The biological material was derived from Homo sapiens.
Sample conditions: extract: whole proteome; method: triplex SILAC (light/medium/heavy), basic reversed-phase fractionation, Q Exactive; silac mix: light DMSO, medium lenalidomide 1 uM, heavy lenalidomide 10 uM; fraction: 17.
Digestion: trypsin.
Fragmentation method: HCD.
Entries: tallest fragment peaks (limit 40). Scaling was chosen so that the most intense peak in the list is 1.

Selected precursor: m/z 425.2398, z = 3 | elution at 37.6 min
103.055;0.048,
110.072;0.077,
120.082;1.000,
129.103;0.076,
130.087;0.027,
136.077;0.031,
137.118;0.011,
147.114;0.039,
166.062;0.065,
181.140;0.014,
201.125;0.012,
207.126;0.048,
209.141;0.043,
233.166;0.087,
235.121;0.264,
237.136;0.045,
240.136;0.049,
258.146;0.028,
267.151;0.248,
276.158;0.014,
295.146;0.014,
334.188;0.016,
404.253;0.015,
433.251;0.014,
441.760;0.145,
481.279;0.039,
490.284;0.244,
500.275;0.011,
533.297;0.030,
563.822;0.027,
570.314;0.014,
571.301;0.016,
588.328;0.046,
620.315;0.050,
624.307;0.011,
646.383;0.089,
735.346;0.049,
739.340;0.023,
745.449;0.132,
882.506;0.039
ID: FFPHVLEKEK
Assignment confidence: 0.99
Theoretical neutral mass: 1272.6867 Da | Intensity explained: 84% | Bonds covered: 9 of 9 | Source protein: DNA replication complex GINS protein SLD5 (GINS4, Q9BRT9) | Residues: 103-112 | Taxon: Homo sapiens | Measured neutral mass: 1272.698 Da
Annotation: 120.08 immonium F, 235.12 int. PH, 267.15 y4(2+), 490.28 y8(2+), 441.76 y7(2+), 745.45 y6, 646.38 y5, 110.07 immonium H, 129.10 y1-18, 207.13 int. PH-28, 237.14 int. HV, 209.14 int. HV-28, 147.11 y1, 481.28 y8-18(2+), 882.51 y7, 533.30 y4, 258.15 y2-18, 130.09 y1-17, 563.82 y9(2+), 334.19 int. PHV, 404.25 y3, 276.16 y2, 433.25 y7-17(2+), 295.15 b2, 500.28 int. LEKE